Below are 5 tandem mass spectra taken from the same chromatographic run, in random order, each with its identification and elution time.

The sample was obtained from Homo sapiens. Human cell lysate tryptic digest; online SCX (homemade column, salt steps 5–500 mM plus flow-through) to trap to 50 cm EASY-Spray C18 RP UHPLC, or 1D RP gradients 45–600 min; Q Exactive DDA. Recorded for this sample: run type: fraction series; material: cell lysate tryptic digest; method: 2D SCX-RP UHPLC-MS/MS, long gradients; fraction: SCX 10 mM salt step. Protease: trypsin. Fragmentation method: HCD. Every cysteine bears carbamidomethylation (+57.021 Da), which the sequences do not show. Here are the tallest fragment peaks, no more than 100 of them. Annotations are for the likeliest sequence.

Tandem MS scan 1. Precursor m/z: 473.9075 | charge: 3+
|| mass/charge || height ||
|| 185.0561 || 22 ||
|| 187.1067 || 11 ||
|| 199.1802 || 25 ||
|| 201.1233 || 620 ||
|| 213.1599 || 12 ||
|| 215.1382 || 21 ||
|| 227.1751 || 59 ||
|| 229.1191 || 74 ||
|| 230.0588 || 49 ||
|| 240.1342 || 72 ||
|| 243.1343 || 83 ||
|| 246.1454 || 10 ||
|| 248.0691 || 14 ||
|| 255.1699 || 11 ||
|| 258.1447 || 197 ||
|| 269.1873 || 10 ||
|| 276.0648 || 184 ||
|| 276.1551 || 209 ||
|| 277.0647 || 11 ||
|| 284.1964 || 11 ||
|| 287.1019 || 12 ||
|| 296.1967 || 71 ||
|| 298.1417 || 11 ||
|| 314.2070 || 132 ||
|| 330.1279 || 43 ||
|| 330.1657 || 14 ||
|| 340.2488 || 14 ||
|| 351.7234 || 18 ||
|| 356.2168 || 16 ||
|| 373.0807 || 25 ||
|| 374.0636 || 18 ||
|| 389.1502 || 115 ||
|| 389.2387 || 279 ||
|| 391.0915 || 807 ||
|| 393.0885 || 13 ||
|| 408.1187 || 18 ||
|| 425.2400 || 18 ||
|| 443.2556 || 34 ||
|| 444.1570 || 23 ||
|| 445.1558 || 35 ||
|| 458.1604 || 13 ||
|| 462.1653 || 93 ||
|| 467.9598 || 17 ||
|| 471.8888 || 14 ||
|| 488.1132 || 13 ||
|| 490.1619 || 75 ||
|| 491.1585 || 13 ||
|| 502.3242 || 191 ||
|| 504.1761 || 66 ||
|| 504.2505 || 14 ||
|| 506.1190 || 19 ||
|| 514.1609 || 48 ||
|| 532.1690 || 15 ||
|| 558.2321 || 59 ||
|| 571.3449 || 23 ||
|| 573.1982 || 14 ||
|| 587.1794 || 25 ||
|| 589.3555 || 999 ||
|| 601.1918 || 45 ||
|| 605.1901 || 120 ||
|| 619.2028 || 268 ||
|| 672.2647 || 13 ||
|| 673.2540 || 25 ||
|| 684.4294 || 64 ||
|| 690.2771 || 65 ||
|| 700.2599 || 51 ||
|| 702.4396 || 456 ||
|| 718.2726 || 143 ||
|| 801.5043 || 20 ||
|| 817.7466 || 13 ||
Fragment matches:
y2+: 276.1551
y3+: 389.2387
y4+: 502.3242
y5+: 589.3555
y6+: 702.4396
y6++: 351.7234
y7+: 801.5043
b2+: 229.1191
b3+: 389.1502
b4+: 504.1761
b5+: 619.2028
b6+: 718.2726
y2-H2O+: 258.1447
y5-H2O+: 571.3449
y6-H2O+: 684.4294
b5-H2O+: 601.1918
b6-H2O+: 700.2599
a2+: 201.1233
a6+: 690.2771
int LL-CO: 199.1802
int VL: 213.1599
int LE-CO: 215.1382
int LL: 227.1751
int LE: 243.1343
int CN(deam)-CO: 248.0691
int CN(deam): 276.0648
int LSL-H2O: 296.1967
int LSL: 314.2070
int N(deam)DV: 330.1279
int LLE: 356.2168
int CN(deam)D: 391.0915
int CN(deam)DV: 490.1619
Peptide: DICN(deam)DVLSLLEK (0.99)
tR = 169.9 min

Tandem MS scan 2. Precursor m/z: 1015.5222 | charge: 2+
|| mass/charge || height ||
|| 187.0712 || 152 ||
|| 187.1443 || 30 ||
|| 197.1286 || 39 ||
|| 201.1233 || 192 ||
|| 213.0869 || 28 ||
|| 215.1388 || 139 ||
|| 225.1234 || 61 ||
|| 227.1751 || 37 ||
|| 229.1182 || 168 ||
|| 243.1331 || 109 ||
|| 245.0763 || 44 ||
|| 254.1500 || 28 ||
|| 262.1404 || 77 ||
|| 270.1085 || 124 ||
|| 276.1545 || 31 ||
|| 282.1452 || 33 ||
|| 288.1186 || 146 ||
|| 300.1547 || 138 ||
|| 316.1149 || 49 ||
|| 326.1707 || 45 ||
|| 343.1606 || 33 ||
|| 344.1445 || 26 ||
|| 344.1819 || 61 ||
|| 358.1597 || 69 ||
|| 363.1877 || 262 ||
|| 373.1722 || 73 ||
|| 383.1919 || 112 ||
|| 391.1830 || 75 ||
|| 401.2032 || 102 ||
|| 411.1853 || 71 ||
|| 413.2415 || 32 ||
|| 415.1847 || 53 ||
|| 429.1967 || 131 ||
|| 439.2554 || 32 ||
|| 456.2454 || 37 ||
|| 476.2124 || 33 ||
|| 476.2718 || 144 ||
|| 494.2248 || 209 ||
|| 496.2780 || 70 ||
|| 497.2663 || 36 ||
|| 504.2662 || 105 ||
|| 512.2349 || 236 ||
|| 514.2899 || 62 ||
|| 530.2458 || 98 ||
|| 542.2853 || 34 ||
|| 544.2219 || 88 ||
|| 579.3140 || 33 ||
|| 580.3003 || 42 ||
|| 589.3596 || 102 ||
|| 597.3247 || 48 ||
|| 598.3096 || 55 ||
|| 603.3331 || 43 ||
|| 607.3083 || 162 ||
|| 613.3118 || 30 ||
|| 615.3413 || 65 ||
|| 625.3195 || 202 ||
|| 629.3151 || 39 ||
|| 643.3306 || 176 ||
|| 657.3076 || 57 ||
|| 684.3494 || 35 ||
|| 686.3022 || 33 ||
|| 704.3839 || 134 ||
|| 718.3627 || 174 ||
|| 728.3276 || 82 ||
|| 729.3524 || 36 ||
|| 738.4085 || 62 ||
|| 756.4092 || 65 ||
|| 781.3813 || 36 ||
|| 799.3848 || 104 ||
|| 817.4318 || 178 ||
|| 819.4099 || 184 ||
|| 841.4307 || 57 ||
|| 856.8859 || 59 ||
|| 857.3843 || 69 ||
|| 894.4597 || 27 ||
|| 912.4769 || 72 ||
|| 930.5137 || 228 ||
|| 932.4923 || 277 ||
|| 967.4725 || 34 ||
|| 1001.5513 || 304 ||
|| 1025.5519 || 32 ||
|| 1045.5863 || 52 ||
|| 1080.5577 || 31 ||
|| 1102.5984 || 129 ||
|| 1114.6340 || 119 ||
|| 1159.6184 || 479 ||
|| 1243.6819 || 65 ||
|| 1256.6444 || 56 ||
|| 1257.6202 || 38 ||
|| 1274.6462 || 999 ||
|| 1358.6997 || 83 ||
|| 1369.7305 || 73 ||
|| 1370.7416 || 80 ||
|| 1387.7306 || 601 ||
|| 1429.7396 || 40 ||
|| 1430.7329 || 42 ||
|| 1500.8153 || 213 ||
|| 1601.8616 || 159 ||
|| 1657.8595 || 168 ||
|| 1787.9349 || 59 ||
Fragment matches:
y2+: 276.1545
y3+: 363.1877
y4+: 476.2718
y5+: 589.3596
y6+: 704.3839
y7+: 819.4099
y8+: 932.4923
y9+: 1045.5863
y10+: 1102.5984
y11+: 1159.6184
y12+: 1274.6462
y13+: 1387.7306
y14+: 1500.8153
y15+: 1601.8616
y17+: 1787.9349
y17++: 894.4597
b2+: 243.1331
b3+: 300.1547
b4+: 429.1967
b5+: 530.2458
b6+: 643.3306
b7+: 756.4092
y9-H2O++: 514.2899
y12-H2O+: 1256.6444
y12-NH3+: 1257.6202
y12-NH3++: 629.3151
y13-H2O+: 1369.7305
b2-H2O+: 225.1234
b3-H2O+: 282.1452
b4-H2O+: 411.1853
b5-H2O+: 512.2349
b6-H2O+: 625.3195
b7-H2O+: 738.4085
b10-H2O+: 967.4725
b11-H2O+: 1080.5577
a2+: 215.1388
a4+: 401.2032
int GQ(deam): 187.0712
int IS: 201.1233
int LI: 227.1751
int ID: 229.1182
int GQ(deam)T-H2O: 270.1085
int GQ(deam)T: 288.1186
int Q(deam)TL-H2O: 326.1707
int IDGG: 343.1606
int LDD: 344.1445
int Q(deam)TL: 344.1819
y13-H2O+ isotope: 1370.7416
Peptide: ELGQ(deam)TLIDGGILDDIISEK (0.90)
tR = 165.1 min

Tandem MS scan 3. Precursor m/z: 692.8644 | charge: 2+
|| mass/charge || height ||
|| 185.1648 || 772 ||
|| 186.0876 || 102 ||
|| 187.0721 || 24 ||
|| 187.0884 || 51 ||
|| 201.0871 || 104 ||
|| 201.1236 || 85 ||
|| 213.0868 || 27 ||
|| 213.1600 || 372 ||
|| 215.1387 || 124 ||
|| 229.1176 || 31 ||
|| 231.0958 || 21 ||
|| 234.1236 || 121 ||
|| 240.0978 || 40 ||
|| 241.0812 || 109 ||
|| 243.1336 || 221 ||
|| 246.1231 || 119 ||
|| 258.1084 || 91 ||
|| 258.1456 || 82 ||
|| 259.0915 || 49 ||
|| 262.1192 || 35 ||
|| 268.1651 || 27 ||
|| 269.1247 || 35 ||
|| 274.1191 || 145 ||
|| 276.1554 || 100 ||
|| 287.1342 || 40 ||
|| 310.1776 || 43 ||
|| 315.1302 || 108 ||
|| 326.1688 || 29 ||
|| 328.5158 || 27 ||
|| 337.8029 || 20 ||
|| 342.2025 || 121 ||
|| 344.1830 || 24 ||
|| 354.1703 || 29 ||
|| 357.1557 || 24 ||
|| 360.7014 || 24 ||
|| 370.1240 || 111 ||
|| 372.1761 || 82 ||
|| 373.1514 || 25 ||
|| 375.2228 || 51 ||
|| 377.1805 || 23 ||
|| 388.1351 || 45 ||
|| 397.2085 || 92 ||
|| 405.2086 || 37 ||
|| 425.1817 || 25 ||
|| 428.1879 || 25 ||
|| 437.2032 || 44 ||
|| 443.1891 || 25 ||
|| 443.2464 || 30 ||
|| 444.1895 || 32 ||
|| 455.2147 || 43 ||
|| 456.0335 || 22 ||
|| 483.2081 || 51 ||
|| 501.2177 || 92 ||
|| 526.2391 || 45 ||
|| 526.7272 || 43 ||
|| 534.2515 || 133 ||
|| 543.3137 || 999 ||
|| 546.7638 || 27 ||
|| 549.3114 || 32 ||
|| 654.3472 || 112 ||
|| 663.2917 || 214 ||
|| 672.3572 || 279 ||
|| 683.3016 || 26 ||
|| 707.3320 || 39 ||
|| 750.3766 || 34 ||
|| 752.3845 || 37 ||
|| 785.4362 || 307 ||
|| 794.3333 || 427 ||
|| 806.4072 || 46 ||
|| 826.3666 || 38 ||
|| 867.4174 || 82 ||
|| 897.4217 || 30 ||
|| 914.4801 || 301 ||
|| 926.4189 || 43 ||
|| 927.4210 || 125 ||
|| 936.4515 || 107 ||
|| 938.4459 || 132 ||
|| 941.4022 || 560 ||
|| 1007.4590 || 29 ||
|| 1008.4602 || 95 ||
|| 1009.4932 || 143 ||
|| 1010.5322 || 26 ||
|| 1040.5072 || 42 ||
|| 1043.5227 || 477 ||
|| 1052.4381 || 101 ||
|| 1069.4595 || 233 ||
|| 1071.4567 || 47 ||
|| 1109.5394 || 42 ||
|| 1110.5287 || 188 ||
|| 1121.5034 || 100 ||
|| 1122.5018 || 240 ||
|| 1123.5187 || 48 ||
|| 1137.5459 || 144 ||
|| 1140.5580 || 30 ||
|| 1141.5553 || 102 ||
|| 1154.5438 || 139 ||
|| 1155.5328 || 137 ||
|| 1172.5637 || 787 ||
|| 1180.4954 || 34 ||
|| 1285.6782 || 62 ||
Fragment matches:
y2+: 276.1554
y3+: 375.2228
y5+: 543.3137
y6+: 672.3572
y7+: 785.4362
y8+: 914.4801
y9+: 1043.5227
y10+: 1172.5637
b2+: 213.1600
b3+: 342.2025
y2-H2O+: 258.1456
y6-H2O+: 654.3472
y10-H2O+: 1154.5438
y10-NH3+: 1155.5328
a2+: 185.1648
int VE-CO: 201.1236
int IE-CO: 215.1387
int VE: 229.1176
int EE-CO: 231.0958
int EE-H2O: 241.0812
int IE: 243.1336
int EE: 259.0915
int PAV: 268.1651
int EEQ(deam)-H2O: 370.1240
int IEE: 372.1761
int EEQ(deam): 388.1351
int EPAV: 397.2085
int IEEQ(deam): 501.2177
Peptide: VIEEQ(deam)LEPAVEK (0.99)
tR = 72.6 min

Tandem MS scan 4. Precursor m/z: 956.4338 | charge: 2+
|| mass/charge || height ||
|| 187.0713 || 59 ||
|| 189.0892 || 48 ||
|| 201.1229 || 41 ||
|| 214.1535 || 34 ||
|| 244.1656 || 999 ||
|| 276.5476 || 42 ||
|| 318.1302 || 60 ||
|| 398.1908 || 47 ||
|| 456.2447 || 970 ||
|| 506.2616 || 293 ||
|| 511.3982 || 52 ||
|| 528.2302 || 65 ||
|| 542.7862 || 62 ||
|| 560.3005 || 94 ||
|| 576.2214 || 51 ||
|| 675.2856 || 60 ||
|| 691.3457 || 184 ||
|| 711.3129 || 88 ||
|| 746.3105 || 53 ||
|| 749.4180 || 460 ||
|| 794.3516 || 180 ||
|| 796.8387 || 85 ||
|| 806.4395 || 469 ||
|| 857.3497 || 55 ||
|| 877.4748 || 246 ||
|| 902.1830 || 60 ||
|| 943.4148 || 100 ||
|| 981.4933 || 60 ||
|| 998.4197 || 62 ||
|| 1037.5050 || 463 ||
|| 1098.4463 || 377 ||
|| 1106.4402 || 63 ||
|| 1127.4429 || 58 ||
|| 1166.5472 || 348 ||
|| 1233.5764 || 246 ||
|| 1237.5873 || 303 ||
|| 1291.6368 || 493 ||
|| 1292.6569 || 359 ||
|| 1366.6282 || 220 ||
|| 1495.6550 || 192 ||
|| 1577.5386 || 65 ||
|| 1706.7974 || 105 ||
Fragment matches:
y2+: 244.1656
y4+: 456.2447
y7+: 749.4180
y8+: 806.4395
y9+: 877.4748
y10+: 1037.5050
y11+: 1166.5472
y12+: 1237.5873
y13+: 1366.6282
b2+: 201.1229
b6+: 675.2856
b10+: 1106.4402
b5-H2O+: 528.2302
b8-H2O+: 857.3497
int TDT: 318.1302
int PPVPD: 506.2616
Peptide: VTDTQ(deam)EAECAGPPVPDPK (0.99)
tR = 61.3 min

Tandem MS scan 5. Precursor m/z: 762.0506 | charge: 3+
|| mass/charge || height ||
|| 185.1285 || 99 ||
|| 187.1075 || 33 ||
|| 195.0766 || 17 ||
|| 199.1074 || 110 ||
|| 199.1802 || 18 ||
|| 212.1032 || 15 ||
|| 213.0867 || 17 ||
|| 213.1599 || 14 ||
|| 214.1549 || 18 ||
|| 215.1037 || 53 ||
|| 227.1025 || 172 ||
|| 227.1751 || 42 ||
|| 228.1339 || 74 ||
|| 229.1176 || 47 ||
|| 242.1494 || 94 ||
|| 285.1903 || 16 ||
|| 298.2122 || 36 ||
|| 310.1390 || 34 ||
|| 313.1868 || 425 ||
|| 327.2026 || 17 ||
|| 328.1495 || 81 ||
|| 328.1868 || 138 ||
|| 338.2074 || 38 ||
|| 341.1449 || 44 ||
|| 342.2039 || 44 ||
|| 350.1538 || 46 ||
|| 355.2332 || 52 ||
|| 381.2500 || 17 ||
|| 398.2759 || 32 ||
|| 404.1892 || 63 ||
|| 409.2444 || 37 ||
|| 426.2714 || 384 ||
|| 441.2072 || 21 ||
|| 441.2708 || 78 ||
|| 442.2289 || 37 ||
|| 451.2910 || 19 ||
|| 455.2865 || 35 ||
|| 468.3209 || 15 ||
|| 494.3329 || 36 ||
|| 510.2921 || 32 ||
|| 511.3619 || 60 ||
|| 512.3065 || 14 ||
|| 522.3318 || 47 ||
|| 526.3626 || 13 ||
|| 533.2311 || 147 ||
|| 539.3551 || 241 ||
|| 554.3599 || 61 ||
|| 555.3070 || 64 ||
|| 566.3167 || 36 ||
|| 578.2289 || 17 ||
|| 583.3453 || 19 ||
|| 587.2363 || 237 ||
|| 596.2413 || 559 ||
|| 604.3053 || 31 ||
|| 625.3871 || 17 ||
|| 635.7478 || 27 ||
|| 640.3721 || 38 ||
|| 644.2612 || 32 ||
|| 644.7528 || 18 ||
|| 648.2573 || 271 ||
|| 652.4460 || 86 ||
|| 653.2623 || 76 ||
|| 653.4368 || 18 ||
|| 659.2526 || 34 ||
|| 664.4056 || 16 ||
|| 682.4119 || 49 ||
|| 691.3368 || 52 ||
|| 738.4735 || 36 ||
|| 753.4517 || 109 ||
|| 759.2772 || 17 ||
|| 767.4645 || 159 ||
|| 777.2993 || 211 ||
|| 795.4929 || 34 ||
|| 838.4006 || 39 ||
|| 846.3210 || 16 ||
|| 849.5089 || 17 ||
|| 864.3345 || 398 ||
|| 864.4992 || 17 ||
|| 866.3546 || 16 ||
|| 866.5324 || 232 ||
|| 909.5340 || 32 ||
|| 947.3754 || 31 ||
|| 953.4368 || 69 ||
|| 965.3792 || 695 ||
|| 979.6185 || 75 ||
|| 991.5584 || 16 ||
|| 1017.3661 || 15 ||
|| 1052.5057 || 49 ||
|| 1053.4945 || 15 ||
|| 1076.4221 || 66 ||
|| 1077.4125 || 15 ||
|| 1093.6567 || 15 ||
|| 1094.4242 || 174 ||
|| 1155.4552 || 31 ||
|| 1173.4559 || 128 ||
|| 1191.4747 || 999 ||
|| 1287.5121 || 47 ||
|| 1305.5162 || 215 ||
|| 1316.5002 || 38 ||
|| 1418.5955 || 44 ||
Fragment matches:
y3+: 404.1892
y4+: 533.2311
y5+: 648.2573
y6+: 777.2993
y7+: 864.3345
y8+: 965.3792
y9+: 1094.4242
y10+: 1191.4747
y10++: 596.2413
y11+: 1305.5162
y11++: 653.2623
y12+: 1418.5955
b2+: 185.1285
b3+: 313.1868
b4+: 426.2714
b5+: 539.3551
b7+: 767.4645
b8+: 866.5324
b9+: 979.6185
b10+: 1093.6567
y7-H2O+: 846.3210
y8-H2O+: 947.3754
y10-H2O+: 1173.4559
y10-H2O++: 587.2363
y11-H2O+: 1287.5121
y11-H2O++: 644.2612
y11-NH3++: 644.7528
b4-NH3+: 409.2444
b5-NH3+: 522.3318
b8-NH3+: 849.5089
a3+: 285.1903
a4+: 398.2759
a5+: 511.3619
int DV-CO: 187.1075
int PE-CO: 199.1074
int LI-CO: 199.1802
int NP: 212.1032
int VL: 213.1599
int LQ-CO: 214.1549
int DV: 215.1037
int PE: 227.1025
int LI: 227.1751
int LN: 228.1339
int LD: 229.1176
int LQ: 242.1494
int PET-H2O: 310.1390
int VLN: 327.2026
int PET: 328.1495
int LDV: 328.1868
int NPE: 341.1449
int ILD: 342.2039
int LQL: 355.2332
int ILDV: 441.2708
int DVLN: 442.2289
int LILD: 455.2865
int LQLI: 468.3209
int PETSED: 659.2526
Peptide: ALQLILDVLNPETSEDENDR (0.99)
tR = 154.5 min